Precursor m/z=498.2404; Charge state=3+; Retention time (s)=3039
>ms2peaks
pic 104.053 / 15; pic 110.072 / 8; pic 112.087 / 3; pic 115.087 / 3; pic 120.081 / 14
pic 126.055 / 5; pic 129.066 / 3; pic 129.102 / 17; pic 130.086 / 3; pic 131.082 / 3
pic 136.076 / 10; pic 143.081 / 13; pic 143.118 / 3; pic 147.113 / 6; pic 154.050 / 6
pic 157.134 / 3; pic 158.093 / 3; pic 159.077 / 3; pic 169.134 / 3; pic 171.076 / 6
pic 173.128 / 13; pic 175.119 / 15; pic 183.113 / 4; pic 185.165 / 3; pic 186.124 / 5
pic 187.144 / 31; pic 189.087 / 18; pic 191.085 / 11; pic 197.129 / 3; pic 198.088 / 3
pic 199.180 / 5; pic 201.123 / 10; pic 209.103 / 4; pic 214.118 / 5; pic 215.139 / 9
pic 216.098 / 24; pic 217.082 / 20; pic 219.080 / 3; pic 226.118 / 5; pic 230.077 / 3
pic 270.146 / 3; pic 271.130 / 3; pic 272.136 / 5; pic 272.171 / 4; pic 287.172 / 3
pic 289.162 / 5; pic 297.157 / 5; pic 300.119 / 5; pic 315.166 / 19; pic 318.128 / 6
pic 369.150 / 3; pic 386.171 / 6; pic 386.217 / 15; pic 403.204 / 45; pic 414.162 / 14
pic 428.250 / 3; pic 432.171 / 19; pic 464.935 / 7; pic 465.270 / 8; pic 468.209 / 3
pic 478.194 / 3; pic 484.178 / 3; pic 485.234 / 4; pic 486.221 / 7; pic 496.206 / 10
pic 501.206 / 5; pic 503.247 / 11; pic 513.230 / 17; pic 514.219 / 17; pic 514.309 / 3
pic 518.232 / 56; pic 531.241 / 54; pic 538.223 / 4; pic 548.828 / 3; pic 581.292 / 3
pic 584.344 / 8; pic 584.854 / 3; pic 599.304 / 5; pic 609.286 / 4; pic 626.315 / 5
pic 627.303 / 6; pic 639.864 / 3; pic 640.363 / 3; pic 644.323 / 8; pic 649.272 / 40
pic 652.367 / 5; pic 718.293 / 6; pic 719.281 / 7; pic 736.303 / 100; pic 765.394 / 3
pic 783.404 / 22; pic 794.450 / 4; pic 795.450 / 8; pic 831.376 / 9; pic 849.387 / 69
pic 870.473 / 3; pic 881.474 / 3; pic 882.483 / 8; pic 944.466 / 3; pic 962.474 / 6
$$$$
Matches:
1) SETNVILSMDNNR (0.99)
Monoisotopic mass: 1491.6988 Da
Protein match: Keratin, type II cytoskeletal 1 (KRT1, P04264)
Taxon: Homo sapiens
Measured neutral mass: 1491.699 Da
Termini: one end was not made by the enzyme
Fragment ions:
immonium M 104.053
immonium R-NH3 112.087
y(1)-NH3 158.093
internal-LS-CO 173.128
y(1) 175.119
internal-LS-H2O 183.113
internal-NV-CO 186.124
a(2) 189.087
internal-SM-CO 191.085
internal-TN-H2O 198.088
internal-LS 201.123
internal-NV 214.118
internal-TN 216.098
b(2) 217.082
internal-SM 219.080
internal-DN 230.077
y(2)-NH3 272.136
y(2) 289.162
internal-TNV-H2O 297.157
b(3)-H2O 300.119
internal-TNV 315.166
b(3) 318.128
y(3) 403.204
b(4)-H2O 414.162
internal-TNVI 428.250
b(4) 432.171
y(4)-NH3 501.206
a(5) 503.247
b(5)-H2O 513.230
b(5)-NH3 514.219
y(4) 518.232
b(5) 531.241
b(6)-H2O 626.315
b(6)-NH3 627.303
b(6) 644.323
y(5) 649.272
y(6)-H2O 718.293
y(6)-NH3 719.281
y(6) 736.303
y(7)-H2O 831.376
y(7) 849.387
y(8)-H2O 944.466
y(8) 962.474

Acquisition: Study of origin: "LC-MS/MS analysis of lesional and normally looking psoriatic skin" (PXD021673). Taxonomy: Homo sapiens. The digest was prepared with trypsin. Peptides were fragmented with HCD and the spectra were recorded on Q Exactive.